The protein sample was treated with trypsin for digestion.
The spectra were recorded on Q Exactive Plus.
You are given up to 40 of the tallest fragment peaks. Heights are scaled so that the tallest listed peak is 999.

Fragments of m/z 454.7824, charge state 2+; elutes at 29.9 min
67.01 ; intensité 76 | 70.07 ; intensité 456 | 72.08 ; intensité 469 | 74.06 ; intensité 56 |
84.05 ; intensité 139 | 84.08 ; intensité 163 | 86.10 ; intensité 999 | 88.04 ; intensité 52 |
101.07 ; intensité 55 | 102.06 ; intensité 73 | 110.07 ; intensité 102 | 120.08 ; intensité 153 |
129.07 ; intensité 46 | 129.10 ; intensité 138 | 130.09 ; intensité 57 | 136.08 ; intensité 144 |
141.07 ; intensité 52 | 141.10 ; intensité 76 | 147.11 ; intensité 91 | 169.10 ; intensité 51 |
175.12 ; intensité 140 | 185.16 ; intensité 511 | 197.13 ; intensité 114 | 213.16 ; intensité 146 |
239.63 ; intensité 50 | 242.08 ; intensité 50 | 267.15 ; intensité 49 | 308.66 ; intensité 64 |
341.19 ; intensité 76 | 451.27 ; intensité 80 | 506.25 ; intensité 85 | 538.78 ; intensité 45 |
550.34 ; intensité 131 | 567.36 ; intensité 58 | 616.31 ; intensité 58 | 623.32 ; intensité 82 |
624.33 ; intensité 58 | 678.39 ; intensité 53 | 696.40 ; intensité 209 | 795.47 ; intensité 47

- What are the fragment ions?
  y1 = 147.11; y3 = 341.19; y5 = 567.36; y6 = 696.40; y7 = 795.47; b2 = 213.16; y1-H2O = 129.10; y1-NH3 = 130.09; y5-NH3 = 550.34; y6-H2O = 678.39; a2 = 185.16; imm. V = 72.08; imm. E-H2O = 84.05; imm. K-NH3 = 84.08; imm. L/I = 86.10; imm. E = 102.06; imm. H = 110.07

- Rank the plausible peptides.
  LVELLGHK
Match confidence: confident

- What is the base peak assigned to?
  The peak at m/z 86.10 is the ion imm. L/I, which here means the immonium ion of leucine or isoleucine.

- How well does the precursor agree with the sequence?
  Theory gives m/z 454.7818; the error is then +1.3 ppm.

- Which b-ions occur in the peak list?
  b2.

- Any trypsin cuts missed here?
  None present.